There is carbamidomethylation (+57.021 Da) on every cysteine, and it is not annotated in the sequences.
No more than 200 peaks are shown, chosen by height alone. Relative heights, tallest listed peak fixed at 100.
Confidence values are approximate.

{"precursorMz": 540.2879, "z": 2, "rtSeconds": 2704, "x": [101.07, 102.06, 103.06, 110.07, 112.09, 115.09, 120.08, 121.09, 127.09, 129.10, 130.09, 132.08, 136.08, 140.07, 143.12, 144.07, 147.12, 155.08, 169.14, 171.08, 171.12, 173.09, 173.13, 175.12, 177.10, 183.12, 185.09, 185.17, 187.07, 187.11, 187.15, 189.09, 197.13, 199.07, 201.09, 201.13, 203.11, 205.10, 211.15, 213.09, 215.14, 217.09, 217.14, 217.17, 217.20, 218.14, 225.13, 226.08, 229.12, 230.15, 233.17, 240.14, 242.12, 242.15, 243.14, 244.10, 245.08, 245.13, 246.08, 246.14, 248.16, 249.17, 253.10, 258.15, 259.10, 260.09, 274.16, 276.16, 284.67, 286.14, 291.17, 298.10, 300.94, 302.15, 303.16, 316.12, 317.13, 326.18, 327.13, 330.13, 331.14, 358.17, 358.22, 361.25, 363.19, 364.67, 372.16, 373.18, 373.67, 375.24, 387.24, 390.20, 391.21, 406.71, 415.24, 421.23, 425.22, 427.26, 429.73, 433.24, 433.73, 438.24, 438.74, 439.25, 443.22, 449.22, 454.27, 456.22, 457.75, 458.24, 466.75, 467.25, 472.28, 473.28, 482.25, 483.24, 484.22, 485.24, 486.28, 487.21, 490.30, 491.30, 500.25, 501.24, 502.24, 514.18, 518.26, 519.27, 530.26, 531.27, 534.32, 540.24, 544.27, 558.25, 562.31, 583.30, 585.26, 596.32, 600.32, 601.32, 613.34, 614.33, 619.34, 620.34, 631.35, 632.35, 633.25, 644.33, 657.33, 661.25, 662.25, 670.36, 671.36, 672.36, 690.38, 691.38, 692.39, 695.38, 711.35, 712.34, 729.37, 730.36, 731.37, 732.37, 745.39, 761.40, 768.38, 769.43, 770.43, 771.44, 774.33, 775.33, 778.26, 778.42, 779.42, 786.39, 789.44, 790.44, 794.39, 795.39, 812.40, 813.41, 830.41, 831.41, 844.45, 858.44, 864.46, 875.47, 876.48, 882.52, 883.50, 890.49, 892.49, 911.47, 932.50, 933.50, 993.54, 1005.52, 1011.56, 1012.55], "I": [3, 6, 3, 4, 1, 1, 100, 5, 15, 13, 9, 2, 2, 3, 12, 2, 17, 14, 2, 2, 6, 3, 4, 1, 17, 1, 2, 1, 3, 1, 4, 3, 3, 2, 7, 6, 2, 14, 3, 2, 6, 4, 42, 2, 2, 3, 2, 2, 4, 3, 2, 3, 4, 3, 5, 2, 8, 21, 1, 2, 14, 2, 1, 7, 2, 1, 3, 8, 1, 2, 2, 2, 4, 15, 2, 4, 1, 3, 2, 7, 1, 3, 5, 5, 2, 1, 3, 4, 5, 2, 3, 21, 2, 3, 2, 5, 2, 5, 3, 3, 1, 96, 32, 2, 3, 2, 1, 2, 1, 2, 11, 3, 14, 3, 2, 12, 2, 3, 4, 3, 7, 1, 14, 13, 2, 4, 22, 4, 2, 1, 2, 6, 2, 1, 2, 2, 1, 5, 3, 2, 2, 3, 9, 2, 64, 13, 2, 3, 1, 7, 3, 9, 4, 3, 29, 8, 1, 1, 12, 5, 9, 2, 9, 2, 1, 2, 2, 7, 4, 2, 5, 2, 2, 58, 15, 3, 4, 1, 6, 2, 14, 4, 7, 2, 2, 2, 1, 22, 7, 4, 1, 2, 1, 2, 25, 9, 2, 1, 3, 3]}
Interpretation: FGPFLQNEK (prob. 99%)
Formula: C51H74N12O14; Calculated mass: 1078.5447 Da
Ions assigned:
immonium Q: 101.07
immonium E: 102.06
immonium F: 120.08
immonium F iso1: 121.09
internal GP-CO: 127.09
y1-H2O: 129.10
y1-NH3: 130.09
y1: 147.12
internal GP: 155.08
a2: 177.10
b2: 205.10
internal PF-CO: 217.14
internal PF-CO iso1: 218.14
internal NE-H2O: 226.08
internal LQ: 242.15
internal NE: 244.10
internal PF: 245.13
internal PF iso1: 246.14
y2-H2O: 258.15
a3: 274.16
y2: 276.16
b3: 302.15
b3 iso1: 303.16
internal PFL: 358.22
internal QNE: 372.16
y3-NH3: 373.18
y3: 390.20
y3 iso1: 391.21
internal GPFL: 415.24
a4: 421.23
y7-NH3++: 429.73
y7++: 438.24
y7++ iso1: 438.74
y7++ iso2: 439.25
b4: 449.22
y8-H2O++: 457.75
y8-NH3++: 458.24
y8++: 466.75
y8++ iso1: 467.25
internal LQNE: 485.24
internal PFLQ: 486.28
y4-H2O: 500.25
y4-NH3: 501.24
y4-NH3 iso1: 502.24
y4: 518.26
y4 iso1: 519.27
a5: 534.32
b5: 562.31
y5-H2O: 613.34
y5: 631.35
y5 iso1: 632.35
b6: 690.38
b6 iso1: 691.38
internal PFLQNE: 729.37
internal PFLQNE iso1: 730.36
y6-NH3: 761.40
y6: 778.42
y6 iso1: 779.42
y7-NH3: 858.44
y7: 875.47
y7 iso1: 876.48
y8: 932.50
y8 iso1: 933.50
Likely also present: DTCHFILSGDPVEK (3+, m/z 539.93): b2 217.09, y4 472.28, b4 514.18, b5 661.25, y7 731.37, b6 774.33, y8 844.45

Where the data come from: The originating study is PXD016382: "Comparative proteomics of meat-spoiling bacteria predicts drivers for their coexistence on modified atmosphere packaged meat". Sample conditions: material: bacterial cells; medium: meat simulation medium; time: exponential growth phase. Peptides were generated by digestion with trypsin. Instrument and fragmentation method: Q Exactive HF-X, HCD.